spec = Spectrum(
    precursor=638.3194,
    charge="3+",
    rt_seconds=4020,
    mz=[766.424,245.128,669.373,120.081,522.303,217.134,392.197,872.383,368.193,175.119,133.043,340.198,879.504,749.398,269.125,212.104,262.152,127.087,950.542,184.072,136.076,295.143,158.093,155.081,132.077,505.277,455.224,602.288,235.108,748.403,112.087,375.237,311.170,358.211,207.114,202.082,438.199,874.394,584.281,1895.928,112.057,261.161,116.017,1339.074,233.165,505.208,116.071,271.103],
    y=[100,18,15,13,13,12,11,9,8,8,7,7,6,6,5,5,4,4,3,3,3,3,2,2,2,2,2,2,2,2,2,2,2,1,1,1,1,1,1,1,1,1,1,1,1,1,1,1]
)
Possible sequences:
- GPNVSFSNC[Carbamidomethyl]ALPFFLSR, confident
Modified residues: carbamidomethylation on C9
Theoretical neutral mass: 1911.9302 Da
Error: +3.2 ppm
Bonds covered: 13 of 16
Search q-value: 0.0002
From protein: Coenzyme A disulfide reductase (TPE_2679, S6A585)
Residues: 36-52
Neutral mass: 1911.936 Da
Residues the ladder does not order: G1-P2, S7-C9
Fragment annotation: 112.09 is immonium R-NH3, 120.08 is immonium F, 127.09 is a2, 133.04 is immonium C(cam), 155.08 is b2, 158.09 is y1-NH3, 175.12 is y1, 184.07 is int SN-H2O, 202.08 is int SN, 207.11 is int SF-CO, 212.10 is int PN, 233.17 is int FL-CO, 235.11 is int SF, 245.13 is y2-NH3, 261.16 is int FL, 262.15 is y2, 269.13 is b3, 295.14 is int FF, 311.17 is int PNV, 340.20 is a4, 358.21 is y3-NH3, 368.19 is b4, 375.24 is y3, 392.20 is int PFF, 438.20 is b5-NH3, 455.22 is b5, 505.28 is y4-NH3, 522.30 is y4, 584.28 is b6-H2O, 602.29 is b6, 669.37 is y5, 749.40 is y6-NH3, 766.42 is y6, 879.50 is y7, 950.54 is y8

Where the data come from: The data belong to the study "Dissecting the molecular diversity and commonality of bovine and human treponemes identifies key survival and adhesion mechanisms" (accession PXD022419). Sample details: organism: Treponema pedis; material: cell pellet. Proteolysis was carried out with trypsin. MS/MS acquired on Q Exactive.